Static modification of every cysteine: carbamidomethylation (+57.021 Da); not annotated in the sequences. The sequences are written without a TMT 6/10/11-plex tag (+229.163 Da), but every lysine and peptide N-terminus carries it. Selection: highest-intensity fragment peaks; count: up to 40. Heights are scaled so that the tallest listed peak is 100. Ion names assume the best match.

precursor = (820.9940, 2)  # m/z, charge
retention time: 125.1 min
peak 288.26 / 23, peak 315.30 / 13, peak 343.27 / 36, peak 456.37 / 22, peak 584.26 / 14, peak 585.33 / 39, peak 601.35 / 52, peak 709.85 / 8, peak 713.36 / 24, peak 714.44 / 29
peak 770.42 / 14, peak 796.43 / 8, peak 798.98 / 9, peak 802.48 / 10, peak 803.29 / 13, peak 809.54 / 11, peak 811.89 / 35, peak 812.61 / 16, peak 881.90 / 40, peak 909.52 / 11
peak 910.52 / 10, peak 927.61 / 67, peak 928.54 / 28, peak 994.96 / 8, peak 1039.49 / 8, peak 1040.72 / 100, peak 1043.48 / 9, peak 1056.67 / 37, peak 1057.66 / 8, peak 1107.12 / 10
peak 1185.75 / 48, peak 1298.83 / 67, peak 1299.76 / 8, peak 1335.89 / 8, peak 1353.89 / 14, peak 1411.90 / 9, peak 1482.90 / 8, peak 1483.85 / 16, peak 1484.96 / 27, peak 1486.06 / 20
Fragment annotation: 288.26 -> y2 +LR; 601.35 -> y5 +PSE; 714.44 -> y6 +L; 928.54 -> y8 +TL; 1056.67 -> y9 +Q; 1185.75 -> y10 +E; 1298.83 -> y11 +I; 343.27 -> b1 +I; 456.37 -> b2 +I; 585.33 -> b3 +E; 713.36 -> b4 +Q; 927.61 -> b6 +TL; 1040.72 -> b7 +L; 1353.89 -> b10 +PSE; 809.54 -> y7-H2O; 1039.49 -> y9-NH3; 796.43 -> b5-H2O; 909.52 -> b6-H2O; 1335.89 -> b10-H2O; 315.30 -> a1; 584.26 -> y5-NH3 or y10-H2O^2; 811.89 -> precursor-H2O^2; 1057.66 -> y9 13C; 1299.76 -> y11 13C
Call: IIEQTLLPSELR, 99%
Formula: C71[13C]4H130N17[15N]O22; Intensity explained: 76%; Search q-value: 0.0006; Taxon: Paratrimastix pyriformis; Measured neutral mass: 1639.973 Da

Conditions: Taxon: Paratrimastix pyriformis. Differential centrifugation fractions (9 pellets plus cytosol); SP3 trypsin digestion; TMT10plex labelling; pooled and high-pH reversed-phase fractionated into 8 fractions; nanoLC on 50 cm EASY-Spray column, Orbitrap Fusion SPS-MS3. Sample conditions: material: cells; tmt channels: differential centrifugation subcellular fractions (LOPIT). The digest was prepared with trypsin. Spectra were recorded on Orbitrap Fusion using CID fragmentation. The fragment scans are low resolution (about ±0.5 m/z).